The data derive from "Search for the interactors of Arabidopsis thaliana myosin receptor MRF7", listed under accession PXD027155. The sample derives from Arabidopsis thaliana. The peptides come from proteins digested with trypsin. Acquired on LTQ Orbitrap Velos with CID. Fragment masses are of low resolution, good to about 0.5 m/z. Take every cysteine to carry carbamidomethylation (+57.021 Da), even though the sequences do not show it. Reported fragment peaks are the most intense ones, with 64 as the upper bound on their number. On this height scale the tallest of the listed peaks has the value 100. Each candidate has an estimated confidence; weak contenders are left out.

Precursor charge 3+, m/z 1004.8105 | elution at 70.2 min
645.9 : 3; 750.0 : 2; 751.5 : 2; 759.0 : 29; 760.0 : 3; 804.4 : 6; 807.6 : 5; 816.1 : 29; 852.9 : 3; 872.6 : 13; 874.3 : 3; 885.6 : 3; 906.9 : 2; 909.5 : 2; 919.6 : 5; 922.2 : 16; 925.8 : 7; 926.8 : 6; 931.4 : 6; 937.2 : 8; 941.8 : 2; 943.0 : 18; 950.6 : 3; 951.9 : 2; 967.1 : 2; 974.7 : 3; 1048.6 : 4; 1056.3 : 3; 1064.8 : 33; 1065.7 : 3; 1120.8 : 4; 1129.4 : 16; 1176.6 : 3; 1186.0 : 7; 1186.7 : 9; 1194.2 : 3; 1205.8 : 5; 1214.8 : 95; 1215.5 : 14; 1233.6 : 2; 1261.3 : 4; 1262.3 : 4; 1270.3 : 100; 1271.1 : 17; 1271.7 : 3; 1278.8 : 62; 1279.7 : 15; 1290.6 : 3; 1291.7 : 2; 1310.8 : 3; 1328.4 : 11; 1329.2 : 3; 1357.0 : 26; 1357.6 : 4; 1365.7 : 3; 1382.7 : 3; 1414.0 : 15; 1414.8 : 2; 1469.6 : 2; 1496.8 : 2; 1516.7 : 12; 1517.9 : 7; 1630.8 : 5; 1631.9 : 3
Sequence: SVNGVQGNEGVEVINPEGGKEDAEEEAQK
Assignment confidence: firm
Molecular formula: C123H198N36O52
Calculated mass: 3011.3956 Da
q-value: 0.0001
Matched peaks: 1214.8 is y23²⁺, 1278.8 is y24²⁺, 1064.8 is y20²⁺, 759.0 is y14²⁺, 816.1 is y15²⁺, 1357.0 is y26²⁺, 943.0 is y27³⁺, 1129.4 is y21²⁺, 922.2 is y17²⁺, 1414.0 is y27²⁺, 1215.5 is y11-H2O, 872.6 is y16²⁺, 1516.7 is y14, 1328.4 is y25²⁺, 1186.0 is y22²⁺, 1517.9 is y14 iso1, 804.4 is y7, 1630.8 is y15, 1048.6 is y9, 1382.7 is b14, 1176.6 is y10, 885.6 is b9, 1290.6 is y12, 1631.9 is y15 iso1, 1496.8 is b15, 1233.6 is y11, 1291.7 is y12 iso1